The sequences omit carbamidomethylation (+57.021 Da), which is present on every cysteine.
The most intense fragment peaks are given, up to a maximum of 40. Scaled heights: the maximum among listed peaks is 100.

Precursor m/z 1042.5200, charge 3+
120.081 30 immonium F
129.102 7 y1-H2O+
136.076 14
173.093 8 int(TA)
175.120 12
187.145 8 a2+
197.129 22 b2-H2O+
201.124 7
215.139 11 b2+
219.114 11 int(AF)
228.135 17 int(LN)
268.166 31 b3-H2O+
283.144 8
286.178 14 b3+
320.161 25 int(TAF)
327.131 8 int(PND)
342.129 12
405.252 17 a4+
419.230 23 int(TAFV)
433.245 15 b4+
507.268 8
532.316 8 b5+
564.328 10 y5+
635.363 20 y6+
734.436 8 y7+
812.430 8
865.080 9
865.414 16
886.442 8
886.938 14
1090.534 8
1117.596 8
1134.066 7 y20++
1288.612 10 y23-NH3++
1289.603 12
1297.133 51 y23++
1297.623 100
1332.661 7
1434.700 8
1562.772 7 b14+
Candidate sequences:
- ITAFVPNDGCLNFIEENDEVLVAGFGRK picked at isotope +1 - 90%
PTMs: only the fixed ones
Formula: C139H214N36O44S
Calculated mass: 3123.5335 Da
Precursor neutral mass: 3124.538 Da (M+1 peak)

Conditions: Sample organism: Homo sapiens. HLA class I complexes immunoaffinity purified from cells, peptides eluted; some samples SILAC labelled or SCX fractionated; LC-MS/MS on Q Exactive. Conditions of this sample: material: cells; extract: HLA class I bound peptides (immunoprecipitation); fraction: SCX fraction 2. Fragmentation method: HCD.